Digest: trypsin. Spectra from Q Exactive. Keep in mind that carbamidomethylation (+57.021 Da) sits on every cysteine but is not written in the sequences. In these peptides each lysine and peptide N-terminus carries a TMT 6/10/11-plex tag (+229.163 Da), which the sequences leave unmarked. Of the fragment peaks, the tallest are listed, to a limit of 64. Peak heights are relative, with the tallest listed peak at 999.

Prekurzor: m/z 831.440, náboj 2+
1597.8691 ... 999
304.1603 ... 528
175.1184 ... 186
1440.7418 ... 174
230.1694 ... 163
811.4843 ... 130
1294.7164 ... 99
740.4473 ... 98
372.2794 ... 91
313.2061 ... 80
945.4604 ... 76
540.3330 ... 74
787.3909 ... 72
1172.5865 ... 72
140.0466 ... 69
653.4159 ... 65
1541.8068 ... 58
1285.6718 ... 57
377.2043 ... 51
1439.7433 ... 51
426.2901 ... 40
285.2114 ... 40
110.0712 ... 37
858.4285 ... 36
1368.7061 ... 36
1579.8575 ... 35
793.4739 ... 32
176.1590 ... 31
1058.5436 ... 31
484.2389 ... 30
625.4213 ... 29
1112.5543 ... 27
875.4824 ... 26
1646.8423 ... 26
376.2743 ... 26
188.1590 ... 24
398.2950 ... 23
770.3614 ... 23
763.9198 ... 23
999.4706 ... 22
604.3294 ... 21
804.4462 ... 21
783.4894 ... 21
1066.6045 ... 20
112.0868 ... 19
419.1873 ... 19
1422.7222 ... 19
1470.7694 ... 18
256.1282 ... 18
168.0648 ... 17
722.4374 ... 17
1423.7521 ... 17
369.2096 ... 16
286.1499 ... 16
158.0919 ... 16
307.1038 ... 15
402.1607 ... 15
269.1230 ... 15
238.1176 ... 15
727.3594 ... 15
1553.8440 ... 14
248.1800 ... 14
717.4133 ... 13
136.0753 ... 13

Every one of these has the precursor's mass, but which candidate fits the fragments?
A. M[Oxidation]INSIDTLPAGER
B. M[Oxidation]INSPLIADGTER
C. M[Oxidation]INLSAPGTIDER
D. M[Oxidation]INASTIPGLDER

Best fit: C
Per candidate, the matched b and y ions number 9 for A, 7 for B, 14 for C and 8 for D.

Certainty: 99%
Matched peaks:
| m/z | ion |
|---|---|
| 304.1603 | y2 |
| 175.1184 | y1 |
| 230.1694 | whole tag |
| 811.4843 | b6-CH4SO |
| 1294.7164 | b11-CH4SO |
| 740.4473 | b5-CH4SO |
| 945.4604 | y9 |
| 540.3330 | b3-CH4SO |
| 787.3909 | y7 |
| 1172.5865 | y11 |
| 653.4159 | b4-CH4SO |
| 1285.6718 | y12 |
| 377.2043 | b1 |
| 426.2901 | b2-CH4SO |
| 858.4285 | y8 |
| 1058.5436 | y10 |
| 484.2389 | internal PGTID |
| 875.4824 | b6 |
| 770.3614 | y7-NH3 |
| 604.3294 | b3 |
| 804.4462 | b5 |
| 1066.6045 | b9-CH4SO |
| 112.0868 | imm. R-NH3 |
| 419.1873 | y3 |
| 256.1282 | internal SAP |
| 1423.7521 | b12-CH4SO |
| 369.2096 | internal LSAP |
| 286.1499 | y2-H2O |
| 158.0919 | y1-NH3 |
| 402.1607 | y3-NH3 |
| 238.1176 | internal SAP-H2O |
| 717.4133 | b4 |